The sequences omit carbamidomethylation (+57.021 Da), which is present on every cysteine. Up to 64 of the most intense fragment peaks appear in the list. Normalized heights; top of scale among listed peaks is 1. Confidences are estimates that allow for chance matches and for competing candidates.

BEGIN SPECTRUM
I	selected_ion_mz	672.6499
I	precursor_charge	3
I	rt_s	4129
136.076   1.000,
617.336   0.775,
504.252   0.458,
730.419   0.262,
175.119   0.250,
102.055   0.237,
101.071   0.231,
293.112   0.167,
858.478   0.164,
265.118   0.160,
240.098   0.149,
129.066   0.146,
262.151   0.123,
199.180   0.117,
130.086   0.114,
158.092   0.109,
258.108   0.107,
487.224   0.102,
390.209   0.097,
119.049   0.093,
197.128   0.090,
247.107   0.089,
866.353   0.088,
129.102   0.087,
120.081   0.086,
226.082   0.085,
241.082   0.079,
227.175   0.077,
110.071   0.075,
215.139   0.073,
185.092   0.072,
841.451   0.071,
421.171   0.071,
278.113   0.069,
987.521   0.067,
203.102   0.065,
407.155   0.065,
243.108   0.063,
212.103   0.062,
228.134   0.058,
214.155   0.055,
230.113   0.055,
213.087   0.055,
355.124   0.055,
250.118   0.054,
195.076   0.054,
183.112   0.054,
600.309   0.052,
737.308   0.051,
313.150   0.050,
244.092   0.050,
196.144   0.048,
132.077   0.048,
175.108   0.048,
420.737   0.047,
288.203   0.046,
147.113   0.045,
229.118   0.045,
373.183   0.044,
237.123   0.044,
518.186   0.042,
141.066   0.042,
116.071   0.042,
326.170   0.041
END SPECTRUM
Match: TTQENYEYEQILNQSR (confident, 99%)
PTMs: none | Calculated monoisotopic mass: 2014.9232 Da | Mass error: +2.3 ppm | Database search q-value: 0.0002 | From protein: BMA-TLN-1, isoform a (bma-tln-1, A0A0J9Y905) | Position in protein: 826-841 | Precursor neutral mass: 2014.928 Da | Stretches of unproven order: Q3-Y6
Assigned peaks: 175.119 [y1] | 262.151 [y2] | 390.209 [y3] | 504.252 [y4] | 617.336 [y5] | 730.419 [y6] | 858.478 [y7] | 987.521 [y8] | 203.102 [b2] | 737.308 [b6] | 866.353 [b7] | 158.092 [y1-NH3] | 373.183 [y3-NH3] | 487.224 [y4-NH3] | 600.309 [y5-NH3] | 841.451 [y7-NH3] | 420.737 [y7-H2O^2] | 185.092 [b2-H2O] | 313.150 [b3-H2O] | 175.108 [a2] | 199.180 [internal-IL-CO] | 212.103 [internal-TQ-H2O] | 226.082 [internal-EN-H2O] | 227.175 [internal-IL] | 228.134 [internal-LN] | 230.113 [internal-TQ] | 240.098 [internal-QE-H2O] | 243.108 [internal-NQ] | 244.092 [internal-EN] | 250.118 [internal-NY-CO] | 258.108 [internal-QE] | 265.118 [internal-YE-CO] | 278.113 [internal-NY] | 293.112 [internal-YE] | 407.155 [internal-ENY] | 421.171 [internal-YEQ] | 101.071 [Imm-Q] | 102.055 [Imm-E] | 136.076 [Imm-Y]

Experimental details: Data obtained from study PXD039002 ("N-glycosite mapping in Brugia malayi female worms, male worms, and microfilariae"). Sample source (organism): Brugia malayi. Sample details: material: microfilariae; time: microfilariae; treatment: PNGase F deglycosylation in 18O water; extract: total tryptic peptides (no enrichment). Digestion was done with trypsin. Which instrument and fragmentation? Q Exactive and HCD.